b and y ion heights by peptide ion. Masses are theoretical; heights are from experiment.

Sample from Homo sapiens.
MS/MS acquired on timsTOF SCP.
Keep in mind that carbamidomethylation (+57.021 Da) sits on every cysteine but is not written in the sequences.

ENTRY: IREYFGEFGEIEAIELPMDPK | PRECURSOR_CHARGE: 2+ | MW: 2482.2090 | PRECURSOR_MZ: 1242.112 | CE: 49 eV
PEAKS
1588.793   0.09 y14
700.370   0.73 y6
587.286   0.56 y5
399.235   0.49 b3
244.166   1.00 y2
END

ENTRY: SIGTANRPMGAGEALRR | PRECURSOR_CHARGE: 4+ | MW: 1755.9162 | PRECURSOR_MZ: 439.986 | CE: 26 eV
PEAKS
960.504   0.62 y9
829.464   0.68 y8
772.442   0.48 y7
701.405   0.33 y6
644.384   0.68 y5
529.282   0.69 y10^2
515.341   0.56 y4
415.236   0.45 y8^2
399.217   1.00 b8^2
END

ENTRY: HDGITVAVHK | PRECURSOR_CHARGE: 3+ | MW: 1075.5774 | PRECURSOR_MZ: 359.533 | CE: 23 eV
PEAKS
654.393   0.12 y6
623.315   0.35 b6
553.346   0.34 y5
524.246   0.31 b5
454.277   0.39 y4
423.199   1.00 b4
384.242   0.47 y7^2
383.240   0.31 y3
310.115   0.83 b3
284.172   0.55 y2
253.093   0.40 b2
END

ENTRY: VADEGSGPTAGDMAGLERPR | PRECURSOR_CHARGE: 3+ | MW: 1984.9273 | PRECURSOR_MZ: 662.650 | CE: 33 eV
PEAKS
943.937   0.45 y19^2
929.499   0.12 y8
908.418   0.87 y18^2
850.905   0.50 y17^2
786.383   0.90 y16^2
757.873   0.69 y15^2
714.357   0.57 y14^2
685.846   0.49 y13^2
637.320   0.57 y12^2
616.257   0.33 b7
586.796   0.61 y11^2
559.236   0.16 b6
551.277   1.00 y10^2
465.253   0.19 y8^2
428.273   0.34 y3
286.140   0.52 b3
END

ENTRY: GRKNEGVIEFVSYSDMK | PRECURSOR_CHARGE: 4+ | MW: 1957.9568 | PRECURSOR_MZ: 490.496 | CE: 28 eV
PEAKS
983.527   0.71 b9
854.484   0.55 b8
829.376   0.10 y7
741.400   0.30 b7
730.308   0.36 y6
643.276   0.56 y5
642.332   0.36 b6
565.801   0.62 b10^2
492.267   0.41 b9^2
480.212   0.40 y4
427.746   1.00 b8^2
393.180   0.15 y3
371.204   0.36 b7^2
278.153   0.34 y2
END

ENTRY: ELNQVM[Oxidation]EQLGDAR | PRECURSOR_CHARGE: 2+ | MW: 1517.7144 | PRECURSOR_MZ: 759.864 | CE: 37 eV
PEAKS
1344.610   0.29 b12
1276.595   0.31 y11
1162.552   0.55 y10
1158.546   0.27 b10
1101.525   0.36 b9
1034.494   0.24 y9
935.425   0.47 y8
860.382   0.30 b7
788.390   0.61 y7
659.347   0.20 y6
584.304   0.38 b5
531.289   0.35 y5
485.235   1.00 b4
418.204   0.32 y4
357.177   0.67 b3
246.156   0.24 y2
END

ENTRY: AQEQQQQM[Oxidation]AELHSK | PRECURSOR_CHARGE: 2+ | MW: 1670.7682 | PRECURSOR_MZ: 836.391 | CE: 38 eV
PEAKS
1215.579   0.33 y10
959.461   0.41 y8
841.380   0.69 b7
831.403   0.51 y7
713.321   0.27 b6
684.367   0.53 y6
585.263   0.34 b5
484.288   0.56 y4
457.204   0.78 b4
371.204   0.69 y3
329.146   1.00 b3
234.145   0.61 y2
END

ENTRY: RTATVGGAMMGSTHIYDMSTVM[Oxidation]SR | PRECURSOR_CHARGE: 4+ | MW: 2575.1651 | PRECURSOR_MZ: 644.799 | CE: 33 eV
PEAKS
1105.465   0.26 y9
875.406   0.55 b17^2
845.430   0.49 b9
817.893   0.98 b16^2
800.858   0.40 y14^2
772.348   0.75 y13^2
714.389   0.38 b8
696.334   0.07 y6
678.308   0.76 y11^2
643.352   0.54 b7
609.302   0.67 y5
586.331   0.63 b6
529.309   0.46 b5
508.255   0.73 y4
488.739   0.71 b10^2
430.241   0.79 b4
329.193   0.65 b3
293.669   1.00 b6^2
END

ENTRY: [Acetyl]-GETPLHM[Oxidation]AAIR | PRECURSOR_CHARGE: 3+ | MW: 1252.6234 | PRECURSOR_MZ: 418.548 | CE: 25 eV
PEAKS
827.456   0.49 y7
677.325   0.61 b6
540.266   0.27 b5
540.263   0.54 b10^2
513.282   0.42 y9^2
462.758   0.72 y8^2
427.182   0.51 b4
339.166   0.78 b6^2
330.130   1.00 b3
END

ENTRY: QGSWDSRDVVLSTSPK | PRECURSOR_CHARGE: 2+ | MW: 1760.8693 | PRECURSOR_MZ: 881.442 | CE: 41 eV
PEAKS
1031.454   0.91 b9
932.386   0.85 b8
632.361   0.67 y6
574.226   0.53 b5
519.277   0.60 y5
432.245   1.00 y4
END

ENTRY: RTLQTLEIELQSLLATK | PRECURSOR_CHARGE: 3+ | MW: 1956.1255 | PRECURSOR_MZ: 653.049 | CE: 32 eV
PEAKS
1084.600   0.48 b9
1002.583   0.52 y9
955.557   0.44 b8
873.540   0.42 y8
842.473   0.45 b7
760.456   0.58 y7
713.430   0.91 b6
632.398   0.97 y6
600.346   0.96 b5
542.803   0.73 b9^2
499.299   0.69 b4
371.240   0.66 b3
319.198   1.00 y3
END

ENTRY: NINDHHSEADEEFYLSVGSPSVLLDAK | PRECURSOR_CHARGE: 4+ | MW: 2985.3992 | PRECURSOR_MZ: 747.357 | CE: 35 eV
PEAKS
1085.620   0.51 y11
1018.434   0.48 b9
986.552   0.45 y10
907.884   0.68 b15^2
851.342   0.68 b14^2
842.498   0.73 y8
769.811   1.00 b13^2
696.277   0.70 b12^2
658.413   0.42 y6
631.755   0.72 b11^2
594.263   0.55 b5
559.345   0.67 y5
421.753   0.84 y8^2
333.177   0.63 y3
228.134   0.60 b2
END